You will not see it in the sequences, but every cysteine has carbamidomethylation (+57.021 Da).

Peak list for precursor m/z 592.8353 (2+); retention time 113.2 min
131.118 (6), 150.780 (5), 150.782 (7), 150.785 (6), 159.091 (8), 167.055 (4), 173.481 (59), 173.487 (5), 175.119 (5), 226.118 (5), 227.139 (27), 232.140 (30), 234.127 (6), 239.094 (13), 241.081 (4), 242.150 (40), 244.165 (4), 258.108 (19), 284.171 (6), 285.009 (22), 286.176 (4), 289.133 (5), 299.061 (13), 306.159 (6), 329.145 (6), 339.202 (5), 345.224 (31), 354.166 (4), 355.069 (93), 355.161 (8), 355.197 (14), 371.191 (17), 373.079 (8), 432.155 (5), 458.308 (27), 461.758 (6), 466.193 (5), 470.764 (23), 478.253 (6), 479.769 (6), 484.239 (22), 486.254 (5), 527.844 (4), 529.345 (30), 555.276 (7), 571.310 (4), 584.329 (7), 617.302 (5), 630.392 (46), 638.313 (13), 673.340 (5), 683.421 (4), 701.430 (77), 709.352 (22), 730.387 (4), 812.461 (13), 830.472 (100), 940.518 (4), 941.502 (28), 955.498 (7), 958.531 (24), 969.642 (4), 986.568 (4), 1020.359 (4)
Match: [Acetyl]-ALQEATALLGR (confidence 0.99)
Elemental formula: C51H89N15O17
Calculated monoisotopic mass: 1183.6561 Da
Error: -0.0 ppm
Backbone bonds with an ion: 9 of 10
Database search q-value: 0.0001
Species: Chlamydomonas reinhardtii
Neutral mass: 1183.656 Da
Residues the ladder does not order: A1-L2
Peak labels:
175.119  y1
232.140  y2
345.224  y3
458.308  y4
529.345  y5
630.392  y6
701.430  y7
830.472  y8
958.531  y9
479.769  y9^2
227.139  b2
355.197  b3
484.239  b4
555.276  b5
683.421  y7-18
812.461  y8-18
940.518  y9-18
941.502  y9-17
470.764  y9-18^2
638.313  b6-18
709.352  b7-18
242.150  internal LQ
258.108  internal QE
286.176  internal TAL
329.145  internal QEA
371.191  internal LQE

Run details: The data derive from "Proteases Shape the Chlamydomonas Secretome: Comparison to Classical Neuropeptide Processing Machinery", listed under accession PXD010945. Source species: Chlamydomonas reinhardtii. Sample details: material: soluble secretome of mating gametes; extract: SDS-PAGE gel slice, tryptic digest. The proteins underwent trypsin digestion. The peptide ions were fragmented by HCD; the mass spectrometer was Orbitrap Fusion.